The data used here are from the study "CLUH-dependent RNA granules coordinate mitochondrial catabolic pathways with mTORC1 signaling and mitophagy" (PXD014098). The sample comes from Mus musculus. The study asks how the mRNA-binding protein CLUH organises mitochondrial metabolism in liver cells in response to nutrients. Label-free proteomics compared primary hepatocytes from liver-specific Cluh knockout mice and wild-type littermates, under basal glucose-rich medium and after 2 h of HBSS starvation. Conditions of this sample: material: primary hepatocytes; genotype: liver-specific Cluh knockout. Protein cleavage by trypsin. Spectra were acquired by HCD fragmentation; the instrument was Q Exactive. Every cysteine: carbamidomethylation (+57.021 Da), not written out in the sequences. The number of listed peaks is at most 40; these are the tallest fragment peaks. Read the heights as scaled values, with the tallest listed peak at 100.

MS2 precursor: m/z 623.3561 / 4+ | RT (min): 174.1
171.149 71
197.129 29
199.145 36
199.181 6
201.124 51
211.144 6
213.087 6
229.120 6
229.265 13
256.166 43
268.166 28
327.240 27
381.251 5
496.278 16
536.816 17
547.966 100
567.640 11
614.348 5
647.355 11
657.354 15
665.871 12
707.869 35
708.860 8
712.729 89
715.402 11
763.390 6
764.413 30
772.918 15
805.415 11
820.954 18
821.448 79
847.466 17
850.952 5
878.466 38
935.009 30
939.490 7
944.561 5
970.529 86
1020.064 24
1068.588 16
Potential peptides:
  VVGVPVALDLITSGRHISTDEALK | very high
Monoisotopic mass: 2489.3853 Da
Error: +4.0 ppm
Share of listed intensity explained: 64%
Bonds covered: 11 of 23
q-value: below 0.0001
Order taken from the database: T12-I17, S18-K24
Marked peaks:
  763.39 y7
  707.87 y13++
  764.41 y14++
  820.95 y15++
  878.47 y16++
  935.01 y17++
  970.53 y18++
  647.36 y18+++
  1020.06 y19++
  1068.59 y20++
  712.73 y20+++
  199.15 b2
  256.17 b3
  171.15 a2
  197.13 VP internal
  201.12 IS internal
  229.12 LD internal
  268.17 PVA internal
  381.25 PVAL internal
  496.28 PVALD internal